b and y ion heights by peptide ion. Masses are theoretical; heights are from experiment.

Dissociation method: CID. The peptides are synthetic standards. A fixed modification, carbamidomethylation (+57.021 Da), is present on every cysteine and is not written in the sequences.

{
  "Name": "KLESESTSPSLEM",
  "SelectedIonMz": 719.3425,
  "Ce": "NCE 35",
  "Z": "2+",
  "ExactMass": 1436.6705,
  "masses": [279.1009, 371.2289, 392.1850, 458.2609, 479.2170, 480.2376, 576.2698, 580.2957, 587.3035, 644.8170, 663.3018, 674.3356, 764.3495, 775.3832, 851.3815, 862.4153, 959.4680, 980.4241, 1046.5000, 1067.4562, 1159.5841, 1196.4988, 1288.6267],
  "heights": [8, 5, 3, 3, 2, 2, 86, 8, 20, 95, 29, 8, 4, 27, 17, 100, 2, 3, 11, 5, 52, 2, 10],
  "ion": ["y(2)", "b(3)", "y(3)", "b(4)", "y(4)", "b(9)^2", "y(5)", "b(11)^2", "b(5)", "b(12)^2", "y(6)", "b(6)", "y(7)", "b(7)", "y(8)", "b(8)", "b(9)", "y(9)", "b(10)", "y(10)", "b(11)", "y(11)", "b(12)"]
}

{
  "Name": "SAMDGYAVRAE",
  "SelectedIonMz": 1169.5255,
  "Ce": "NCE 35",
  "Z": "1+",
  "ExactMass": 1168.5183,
  "masses": [765.3890, 880.4159, 951.4353, 1022.4724],
  "heights": [100, 2, 10, 6],
  "ion": ["y(7)", "y(8)", "b(9)", "b(10)"]
}

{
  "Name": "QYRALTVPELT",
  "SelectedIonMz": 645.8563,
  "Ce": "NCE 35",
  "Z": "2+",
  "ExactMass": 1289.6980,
  "masses": [233.1496, 459.2449, 465.2638, 500.2953, 529.7851, 558.3134, 581.8270, 586.3271, 632.3515, 733.3992, 832.4676, 1058.5629],
  "heights": [2, 76, 1, 1, 13, 6, 1, 33, 5, 5, 100, 7],
  "ion": ["y(2)", "y(4)", "b(8)^2", "y(9)^2", "b(9)^2", "y(5)", "y(10)^2", "b(10)^2", "b(5)", "b(6)", "b(7)", "b(9)"]
}